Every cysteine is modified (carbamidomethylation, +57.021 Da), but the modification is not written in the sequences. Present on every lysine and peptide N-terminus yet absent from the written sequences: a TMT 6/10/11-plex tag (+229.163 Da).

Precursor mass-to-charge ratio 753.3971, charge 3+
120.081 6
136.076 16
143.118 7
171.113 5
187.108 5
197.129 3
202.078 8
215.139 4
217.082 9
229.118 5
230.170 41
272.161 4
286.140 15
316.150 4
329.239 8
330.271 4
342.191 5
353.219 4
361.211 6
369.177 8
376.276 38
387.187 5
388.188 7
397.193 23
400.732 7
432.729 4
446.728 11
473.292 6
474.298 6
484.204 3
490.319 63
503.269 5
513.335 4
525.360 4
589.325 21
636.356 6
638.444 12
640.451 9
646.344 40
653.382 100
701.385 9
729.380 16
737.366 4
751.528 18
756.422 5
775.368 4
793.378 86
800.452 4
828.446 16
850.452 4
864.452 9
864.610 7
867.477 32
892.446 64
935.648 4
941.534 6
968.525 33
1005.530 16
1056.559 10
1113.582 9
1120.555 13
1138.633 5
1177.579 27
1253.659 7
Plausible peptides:
1. MLDGM(+15.99)VLDGLTDVYNK 0.99
Chemical formula: C93[13C]8H166N20[15N]2O31S2
Precursor mass error: -2.0 ppm
Matched intensity: 81%
Bond coverage: 14 of 15
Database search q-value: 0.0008
Matched peaks: y1 = 376.276, y2 = 490.319, y3 = 653.382, y5 = 867.477, y6 = 968.525, y8 = 1138.633, y9 = 1253.659, b1 = 361.211, b2 = 474.298, b3 = 589.325, b4 = 646.344, b5 = 793.378, b6 = 892.446, b7 = 1005.530, b8 = 1120.555, b9 = 1177.579, y2-NH3 = 473.292, y3-NH3 = 636.356, y5-NH3 = 850.452, b5-CH4SO = 729.380, b5-H2O = 775.368, b6-CH4SO = 828.446, b7-CH4SO = 941.534, b8-CH4SO = 1056.559, b9-CH4SO = 1113.582, a6 = 864.452, GL-CO internal = 143.118, GL internal = 171.113, LT-H2O internal = 197.129, LT internal = 215.139, TD internal = 217.082, LD internal = 229.118, GLT internal = 272.161, LDG internal = 286.140, TDV internal = 316.150, DGLT internal = 387.187, imm. Y = 136.076, cleaved tag = 230.170

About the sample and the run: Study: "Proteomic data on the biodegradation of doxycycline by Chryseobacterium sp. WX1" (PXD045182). The sample originates from Chryseobacterium sp. P567. Sample conditions: strain: WX1; material: cells; time: 24 h; medium: doxycycline degradation medium. Digested with trypsin. Tandem mass spectra were obtained on Orbitrap Exploris 480 by means of HCD fragmentation.